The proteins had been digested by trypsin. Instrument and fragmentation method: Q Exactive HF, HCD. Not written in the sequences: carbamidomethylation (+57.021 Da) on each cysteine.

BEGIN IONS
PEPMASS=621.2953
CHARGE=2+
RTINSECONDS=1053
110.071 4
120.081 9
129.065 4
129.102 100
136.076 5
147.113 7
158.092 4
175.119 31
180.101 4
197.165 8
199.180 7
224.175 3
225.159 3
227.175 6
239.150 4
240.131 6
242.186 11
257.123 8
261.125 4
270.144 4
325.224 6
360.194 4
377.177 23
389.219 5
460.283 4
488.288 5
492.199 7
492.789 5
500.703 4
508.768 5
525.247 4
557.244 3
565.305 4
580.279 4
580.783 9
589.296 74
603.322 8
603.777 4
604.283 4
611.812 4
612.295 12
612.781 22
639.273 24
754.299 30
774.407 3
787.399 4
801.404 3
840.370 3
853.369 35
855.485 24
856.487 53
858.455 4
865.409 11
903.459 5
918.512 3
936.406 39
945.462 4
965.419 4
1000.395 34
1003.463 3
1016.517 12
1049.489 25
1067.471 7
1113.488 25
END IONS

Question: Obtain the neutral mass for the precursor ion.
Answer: Neutral mass: 1240.576 Da; formula: (m/z − 1.00728) × 2.

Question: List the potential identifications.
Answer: KLM[+15.9949]VDFDSDR (confidence 99%)

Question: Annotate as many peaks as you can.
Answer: 175.119 [y1 +R] | 377.177 [y3 +SD] | 492.199 [y4 +D] | 639.273 [y5 +F] | 754.299 [y6 +D] | 853.369 [y7 +V] | 1000.395 [y8 +M[+15.9949]] | 500.703 [y8++] | 1113.488 [y9 +L] | 557.244 [y9++] | 242.186 [b2 +KL] | 389.219 [b3 +M[+15.9949]] | 488.288 [b4 +V] | 603.322 [b5 +D] | 865.409 [b7 +FD] | 1067.471 [b9 +SD] | 158.092 [y1-NH3] | 936.406 [y8-CH4SO] | 1049.489 [y9-CH4SO] | 525.247 [y9-CH4SO++] | 224.175 [b2-H2O] | 225.159 [b2-NH3] | 325.224 [b3-CH4SO] | 589.296 [prec-CH4SO++] | 612.295 [prec-H2O++] | 612.781 [prec-NH3++] | 360.194 [int. LM[+15.9949]V] | 120.081 [imm(F)]

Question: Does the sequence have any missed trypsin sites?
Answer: Count: 1. Location: after K1.

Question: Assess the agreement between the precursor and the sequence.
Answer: The m/z calculates to 621.2952, so the error is +0.2 ppm.

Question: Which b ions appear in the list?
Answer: b2, b3, b4, b5, b7 and b9.